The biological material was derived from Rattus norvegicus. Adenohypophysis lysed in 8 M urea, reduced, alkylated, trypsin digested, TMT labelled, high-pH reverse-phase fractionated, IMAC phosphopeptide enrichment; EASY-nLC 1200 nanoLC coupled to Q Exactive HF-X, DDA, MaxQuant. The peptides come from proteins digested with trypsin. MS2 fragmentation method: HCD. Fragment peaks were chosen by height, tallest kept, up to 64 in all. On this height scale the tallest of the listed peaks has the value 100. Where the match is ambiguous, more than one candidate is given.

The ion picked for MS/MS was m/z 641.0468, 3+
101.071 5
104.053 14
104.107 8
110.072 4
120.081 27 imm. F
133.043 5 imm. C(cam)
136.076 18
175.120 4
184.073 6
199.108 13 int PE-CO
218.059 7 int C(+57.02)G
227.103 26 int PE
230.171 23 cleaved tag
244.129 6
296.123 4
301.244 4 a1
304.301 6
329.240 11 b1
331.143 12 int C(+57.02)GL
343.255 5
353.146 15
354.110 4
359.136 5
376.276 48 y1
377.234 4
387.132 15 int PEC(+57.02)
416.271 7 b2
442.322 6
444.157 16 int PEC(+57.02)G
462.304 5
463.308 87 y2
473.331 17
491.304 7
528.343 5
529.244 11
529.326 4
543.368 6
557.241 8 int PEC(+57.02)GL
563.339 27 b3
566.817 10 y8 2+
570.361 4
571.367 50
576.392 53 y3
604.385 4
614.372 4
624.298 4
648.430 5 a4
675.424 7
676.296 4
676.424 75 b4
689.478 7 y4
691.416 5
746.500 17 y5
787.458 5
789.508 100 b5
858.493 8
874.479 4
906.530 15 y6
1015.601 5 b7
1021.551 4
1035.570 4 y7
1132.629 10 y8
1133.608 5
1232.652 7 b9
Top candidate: (+229.16)-VSFLIPEC(+57.02)GLLSK(+229.16)
Conf.: very strong, 99%
Modifications: a TMT 6/10/11-plex tag on the N-terminus, carbamidomethylation on C8 and a TMT 6/10/11-plex tag on K13
Formula: C83[13C]8H151N17[15N]2O23S
Protein's organism: Rattus norvegicus